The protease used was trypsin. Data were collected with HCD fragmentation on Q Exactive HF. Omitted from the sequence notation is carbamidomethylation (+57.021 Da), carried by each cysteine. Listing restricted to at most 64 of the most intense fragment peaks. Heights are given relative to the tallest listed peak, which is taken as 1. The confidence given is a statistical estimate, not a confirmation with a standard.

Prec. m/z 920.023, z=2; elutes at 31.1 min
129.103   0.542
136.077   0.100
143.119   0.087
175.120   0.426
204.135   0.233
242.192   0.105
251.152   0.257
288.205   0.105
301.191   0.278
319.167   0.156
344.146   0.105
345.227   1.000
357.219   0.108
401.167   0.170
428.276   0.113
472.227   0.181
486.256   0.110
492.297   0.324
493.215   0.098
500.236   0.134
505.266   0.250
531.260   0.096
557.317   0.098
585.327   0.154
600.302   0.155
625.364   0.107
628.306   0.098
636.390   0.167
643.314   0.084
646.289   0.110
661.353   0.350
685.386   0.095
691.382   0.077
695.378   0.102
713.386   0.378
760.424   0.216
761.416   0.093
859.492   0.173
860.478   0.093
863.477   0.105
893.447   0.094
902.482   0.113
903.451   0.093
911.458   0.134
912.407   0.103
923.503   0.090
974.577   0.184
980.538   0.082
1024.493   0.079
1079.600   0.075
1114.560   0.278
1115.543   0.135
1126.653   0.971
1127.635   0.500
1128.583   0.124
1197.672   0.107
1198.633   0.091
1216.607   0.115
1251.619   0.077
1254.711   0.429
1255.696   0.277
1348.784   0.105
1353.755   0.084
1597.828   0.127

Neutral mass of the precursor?
1838.031 Da, from (m/z − 1.00728) × 2.

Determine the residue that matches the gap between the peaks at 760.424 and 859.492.
gap=99.068; residue=valine (V); residue mass=99.068

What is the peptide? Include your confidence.
IKDEVGAPGIVVGVSVDGK
Reliability: 0.99

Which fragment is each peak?
y1-18	129.10
y2	204.14
y3	319.17
DEV internal	344.15
b3	357.22
DEVG internal	401.17
b4	486.26
y5	505.27
b5	585.33
y7	661.35
a7	685.39
b7-18	695.38
b7	713.39
y8	760.42
y9	859.49
y18^2+	863.48
b10	980.54
b11	1079.60
y12	1126.65
y13	1197.67
y14	1254.71
y17	1597.83

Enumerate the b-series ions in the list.
b3, b4, b5, b7, b10 and b11.

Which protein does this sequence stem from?
Serine beta-lactamase-like protein LACTB, mitochondrial (LACTB, P83111), residues 118 to 136.

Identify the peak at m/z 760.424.
That peak, m/z 760.424, is y8: the last 8 residues (VGVSVDGK), charge 1+.